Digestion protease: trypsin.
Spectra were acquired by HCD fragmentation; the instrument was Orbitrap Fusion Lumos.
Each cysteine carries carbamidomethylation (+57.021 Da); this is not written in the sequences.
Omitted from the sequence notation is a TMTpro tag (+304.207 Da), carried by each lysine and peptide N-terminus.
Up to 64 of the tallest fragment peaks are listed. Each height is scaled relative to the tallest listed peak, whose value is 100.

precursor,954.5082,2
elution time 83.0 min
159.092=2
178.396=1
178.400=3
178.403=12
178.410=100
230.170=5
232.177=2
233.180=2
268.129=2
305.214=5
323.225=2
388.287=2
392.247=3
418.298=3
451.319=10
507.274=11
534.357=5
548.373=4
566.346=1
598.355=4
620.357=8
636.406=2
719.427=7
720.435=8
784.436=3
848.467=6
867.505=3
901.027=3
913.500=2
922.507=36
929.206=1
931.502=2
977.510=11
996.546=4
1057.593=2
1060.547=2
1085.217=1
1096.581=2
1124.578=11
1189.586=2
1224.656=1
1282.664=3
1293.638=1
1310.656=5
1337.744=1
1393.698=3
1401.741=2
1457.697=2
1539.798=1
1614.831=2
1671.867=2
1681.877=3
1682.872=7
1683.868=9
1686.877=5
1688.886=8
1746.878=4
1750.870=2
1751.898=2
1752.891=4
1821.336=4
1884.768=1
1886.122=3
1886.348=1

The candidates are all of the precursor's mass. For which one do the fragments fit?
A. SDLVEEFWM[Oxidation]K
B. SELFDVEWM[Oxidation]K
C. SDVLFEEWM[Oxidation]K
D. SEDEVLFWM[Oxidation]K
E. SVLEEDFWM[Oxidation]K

SDLVEEFWM[Oxidation]K, choice A.

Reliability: very high, 99%
Fragment annotation:
922.507 → prec-CH4SO++
1124.578 → b7
977.510 → b6
507.274 → b2
451.319 → y1
620.357 → b3
720.435 → y3-CH4SO
719.427 → b4
848.467 → b5
1310.656 → b8
534.357 → y2-CH4SO
305.214 → tag ion
996.546 → y5-CH4SO
598.355 → y2
784.436 → y3
1282.664 → a8
1393.698 → b9-CH4SO
867.505 → y4-CH4SO
392.247 → b1
1189.586 → y6
1401.741 → y8
159.092 → imm W
1096.581 → a7
931.502 → y4
1060.547 → y5
1457.697 → b9
1337.744 → y8-CH4SO
1224.656 → y7-CH4SO